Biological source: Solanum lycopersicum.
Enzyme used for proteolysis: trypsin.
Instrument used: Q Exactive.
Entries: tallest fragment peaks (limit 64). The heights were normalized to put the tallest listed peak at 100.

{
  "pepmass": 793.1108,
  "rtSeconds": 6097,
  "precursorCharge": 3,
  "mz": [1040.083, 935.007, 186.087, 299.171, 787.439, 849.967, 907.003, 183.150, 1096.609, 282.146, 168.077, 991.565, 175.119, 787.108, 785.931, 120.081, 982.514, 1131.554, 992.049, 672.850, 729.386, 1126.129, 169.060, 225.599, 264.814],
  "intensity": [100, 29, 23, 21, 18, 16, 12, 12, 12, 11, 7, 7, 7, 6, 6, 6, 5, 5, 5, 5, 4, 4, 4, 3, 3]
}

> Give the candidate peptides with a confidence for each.
QGLPIGIQLIGRPWC(+57.02)EASILR
Probability: 98%

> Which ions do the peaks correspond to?
168.08 is b2-H2O, 169.06 is b2-NH3, 175.12 is y1, 186.09 is b2, 282.15 is b3-NH3, 299.17 is b3, 672.85 is y11++, 729.39 is y12++, 785.93 is y13++, 787.11 is p-H2O+++, 787.44 is p-NH3+++, 849.97 is y14++, 935.01 is y16++, 991.57 is y17++, 1040.08 is y18++, 1096.61 is y19++, 1131.55 is y9